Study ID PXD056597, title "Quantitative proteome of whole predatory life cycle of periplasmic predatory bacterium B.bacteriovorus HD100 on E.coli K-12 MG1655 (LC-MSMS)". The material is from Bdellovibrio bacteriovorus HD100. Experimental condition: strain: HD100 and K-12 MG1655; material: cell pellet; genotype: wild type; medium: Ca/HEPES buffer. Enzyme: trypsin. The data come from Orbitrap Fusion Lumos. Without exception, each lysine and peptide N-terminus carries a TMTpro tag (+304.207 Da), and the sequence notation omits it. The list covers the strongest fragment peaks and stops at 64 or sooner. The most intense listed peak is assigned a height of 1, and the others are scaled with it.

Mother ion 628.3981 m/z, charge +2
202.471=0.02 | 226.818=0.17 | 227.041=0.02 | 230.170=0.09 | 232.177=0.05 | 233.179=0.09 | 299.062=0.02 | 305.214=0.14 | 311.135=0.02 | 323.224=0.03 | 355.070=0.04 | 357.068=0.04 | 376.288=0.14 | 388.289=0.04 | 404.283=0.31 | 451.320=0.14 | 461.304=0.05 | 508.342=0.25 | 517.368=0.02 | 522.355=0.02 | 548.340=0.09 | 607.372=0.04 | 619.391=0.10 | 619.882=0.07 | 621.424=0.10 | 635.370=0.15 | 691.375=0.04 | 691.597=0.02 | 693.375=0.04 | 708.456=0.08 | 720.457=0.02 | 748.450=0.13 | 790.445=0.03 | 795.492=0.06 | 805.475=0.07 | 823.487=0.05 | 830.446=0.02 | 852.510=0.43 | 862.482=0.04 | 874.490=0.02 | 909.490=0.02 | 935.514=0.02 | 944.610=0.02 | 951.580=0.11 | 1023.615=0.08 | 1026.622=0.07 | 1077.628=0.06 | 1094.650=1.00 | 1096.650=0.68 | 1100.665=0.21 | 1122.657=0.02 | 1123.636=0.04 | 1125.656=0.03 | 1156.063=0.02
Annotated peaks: 305.21 [whole tag]; 376.29 [a1+]; 404.28 [b1+]; 451.32 [y1+]; 461.30 [b2+]; 508.34 [y2+]; 548.34 [b3+]; 607.37 [a4+]; 619.39 [precursor-H2O++]; 619.88 [precursor-NH3++]; 621.42 [y3+]; 635.37 [b4+]; 708.46 [y4+]; 720.46 [a5+]; 748.45 [b5+]; 795.49 [y5+]; 805.48 [b6+]; 852.51 [y6+]
Assignment: VGSSLGK
Estimated confidence: confident, 99%
Alternatives: none found
Mods: only the fixed ones; Theoretical neutral mass: 1254.7793 Da; Error: +1.9 ppm; Backbone bonds with an ion: 6 of 6; Protein: EcxA zinc-binding domain-containing protein (Bd3137, Q6MIL8); Residues: 1400-1406; Protein's organism: Bdellovibrio bacteriovorus